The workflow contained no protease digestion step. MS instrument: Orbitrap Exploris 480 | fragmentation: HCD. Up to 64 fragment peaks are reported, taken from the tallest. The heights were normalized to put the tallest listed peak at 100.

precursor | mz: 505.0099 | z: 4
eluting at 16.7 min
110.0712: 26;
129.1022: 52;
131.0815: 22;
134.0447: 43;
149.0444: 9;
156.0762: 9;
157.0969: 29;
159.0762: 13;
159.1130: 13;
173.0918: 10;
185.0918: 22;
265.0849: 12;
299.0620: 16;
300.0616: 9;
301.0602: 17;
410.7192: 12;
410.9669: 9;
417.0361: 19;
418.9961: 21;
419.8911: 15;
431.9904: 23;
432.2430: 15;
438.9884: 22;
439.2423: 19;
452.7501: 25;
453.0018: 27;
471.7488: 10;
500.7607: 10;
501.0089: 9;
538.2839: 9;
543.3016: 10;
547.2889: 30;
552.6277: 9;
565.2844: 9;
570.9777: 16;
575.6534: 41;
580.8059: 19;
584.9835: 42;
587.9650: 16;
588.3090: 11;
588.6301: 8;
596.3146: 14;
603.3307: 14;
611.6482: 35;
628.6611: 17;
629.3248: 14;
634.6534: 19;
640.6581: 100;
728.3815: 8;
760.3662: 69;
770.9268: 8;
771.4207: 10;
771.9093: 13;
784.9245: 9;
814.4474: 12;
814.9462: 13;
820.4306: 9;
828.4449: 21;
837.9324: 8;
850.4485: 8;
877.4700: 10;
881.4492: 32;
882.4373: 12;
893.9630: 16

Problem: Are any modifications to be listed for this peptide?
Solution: No, there is none to report.

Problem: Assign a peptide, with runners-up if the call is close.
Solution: {"PSASASRKSQEKPREIMD": "99%"}

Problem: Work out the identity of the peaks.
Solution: 134.0447 y1 +D, 265.0849 y2 +M, 760.3662 y6, 837.9324 y14^2, 881.4492 y15^2 +S, 587.9650 y15^3, 611.6482 y16^3 +A, 640.6581 y17^3 +S, 185.0918 b2 +PS, 500.7607 b10^2, 565.2844 b11^2 +E, 629.3248 b12^2 +K, 419.8911 b12^3, 820.4306 b15^2 +PRE, 547.2889 b15^3, 584.9835 b16^3 +I, 628.6611 b17^3 +M, 157.0969 a2, 131.0815 int SA-28, 159.0762 int SA

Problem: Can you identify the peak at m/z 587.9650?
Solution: m/z 587.9650 corresponds to y15^3, i.e. the last 15 residues (SASRKSQEKPREIMD), charge 3+.

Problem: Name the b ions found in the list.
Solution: b2, b10, b11, b12, b15, b16 and b17.

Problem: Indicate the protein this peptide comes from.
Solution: Aspartate--tRNA ligase, cytoplasmic (DARS1, P14868, Homo sapiens), residues 2 to 19.